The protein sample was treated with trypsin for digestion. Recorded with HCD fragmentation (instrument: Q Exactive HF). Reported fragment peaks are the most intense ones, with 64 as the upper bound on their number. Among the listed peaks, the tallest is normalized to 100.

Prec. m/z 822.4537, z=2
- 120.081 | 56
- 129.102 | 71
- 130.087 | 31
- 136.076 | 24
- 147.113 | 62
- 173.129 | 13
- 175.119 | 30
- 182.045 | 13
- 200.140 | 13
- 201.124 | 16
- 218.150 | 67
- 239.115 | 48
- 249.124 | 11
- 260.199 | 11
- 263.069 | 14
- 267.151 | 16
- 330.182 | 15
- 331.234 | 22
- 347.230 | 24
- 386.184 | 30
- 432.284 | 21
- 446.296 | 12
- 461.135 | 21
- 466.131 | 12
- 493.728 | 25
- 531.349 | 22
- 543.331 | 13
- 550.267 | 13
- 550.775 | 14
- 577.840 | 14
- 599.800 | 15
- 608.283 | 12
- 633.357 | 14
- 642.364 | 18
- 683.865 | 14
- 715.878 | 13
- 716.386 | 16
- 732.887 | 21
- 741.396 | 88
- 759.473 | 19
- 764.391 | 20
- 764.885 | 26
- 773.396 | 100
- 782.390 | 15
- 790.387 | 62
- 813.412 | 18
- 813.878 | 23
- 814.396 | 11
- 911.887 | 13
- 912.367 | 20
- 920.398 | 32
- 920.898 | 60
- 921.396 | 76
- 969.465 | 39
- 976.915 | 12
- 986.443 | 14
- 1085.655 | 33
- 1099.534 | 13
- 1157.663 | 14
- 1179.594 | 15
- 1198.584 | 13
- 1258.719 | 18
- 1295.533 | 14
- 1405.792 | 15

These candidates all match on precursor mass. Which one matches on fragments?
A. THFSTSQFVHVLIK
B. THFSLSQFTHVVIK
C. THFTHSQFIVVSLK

C
The counts of b and y ions that match are 6 for A, 6 for B and 15 for C.

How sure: confident, 99%
Peak identities:
m/z 129.102: y1-H2O
m/z 147.113: y1
m/z 120.081: imm F
m/z 239.115: b2
m/z 130.087: y1-NH3
m/z 386.184: b3
m/z 493.728: b8++
m/z 347.230: y3
m/z 1258.719: y11
m/z 1405.792: y12
m/z 599.800: b10++
m/z 1157.663: y10
m/z 986.443: b8
m/z 1198.584: b10
m/z 550.267: b9++
m/z 1099.534: b9
m/z 446.296: y4
m/z 260.199: y2